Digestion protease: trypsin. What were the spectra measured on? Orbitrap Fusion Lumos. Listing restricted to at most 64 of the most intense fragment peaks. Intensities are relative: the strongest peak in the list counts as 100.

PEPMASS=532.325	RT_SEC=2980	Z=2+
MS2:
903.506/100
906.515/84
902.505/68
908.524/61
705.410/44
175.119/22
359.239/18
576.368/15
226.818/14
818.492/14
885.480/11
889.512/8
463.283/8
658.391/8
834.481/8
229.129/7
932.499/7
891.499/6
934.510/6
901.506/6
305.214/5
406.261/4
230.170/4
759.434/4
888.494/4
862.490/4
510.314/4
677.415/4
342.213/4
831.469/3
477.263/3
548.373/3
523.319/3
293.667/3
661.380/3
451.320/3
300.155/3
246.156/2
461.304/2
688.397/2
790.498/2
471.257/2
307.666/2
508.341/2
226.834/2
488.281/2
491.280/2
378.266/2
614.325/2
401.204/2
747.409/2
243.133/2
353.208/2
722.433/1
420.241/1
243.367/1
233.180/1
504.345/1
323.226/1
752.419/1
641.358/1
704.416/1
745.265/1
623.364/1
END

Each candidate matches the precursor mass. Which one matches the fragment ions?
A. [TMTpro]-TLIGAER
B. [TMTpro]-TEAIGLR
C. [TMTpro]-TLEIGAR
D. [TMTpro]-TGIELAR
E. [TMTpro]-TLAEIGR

The answer is D. Matched b and y ions stand at 3 for A, 3 for B, 5 for C, 10 for D and 3 for E.

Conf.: almost certain, 98%
Assigned peaks:
mz,ion
175.119,y1
246.156,y2
359.239,y3
488.281,y4
658.391,y6
406.261,b1
463.283,b2
576.368,b3
705.410,b4
818.492,b5
229.129,y2-NH3
342.213,y3-NH3
471.257,y4-NH3
641.358,y6-NH3
378.266,a1
548.373,a3
677.415,a4
790.498,a5
523.319,prec-H2O++
300.155,int GIE
305.214,tag ion